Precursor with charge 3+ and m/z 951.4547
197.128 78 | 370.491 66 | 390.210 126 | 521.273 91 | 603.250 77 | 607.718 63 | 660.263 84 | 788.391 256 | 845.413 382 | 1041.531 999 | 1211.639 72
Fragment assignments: 390.210 = y4, 788.391 = y8, 845.413 = y9, 1041.531 = y11, 521.273 = y11^2, 1211.639 = y13, 197.128 = PV internal, 603.250 = PETM(ox)AG internal
Shortlist:
1. VGNSEEFYLGPETM(ox)AGLPVGPSVDTGGR, probability 0.60
Measured neutral mass: 2851.342 Da

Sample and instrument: The sample under study is from Caulobacter vibrioides. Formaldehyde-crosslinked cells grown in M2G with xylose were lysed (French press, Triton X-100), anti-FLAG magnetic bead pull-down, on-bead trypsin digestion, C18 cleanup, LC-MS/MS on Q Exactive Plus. The sample: strain: NA1000 derivative; material: cells; extract: anti-FLAG co-immunoprecipitation after formaldehyde crosslinking. Peptides were generated by digestion with trypsin. Instrument = Q Exactive Plus; fragmentation = HCD.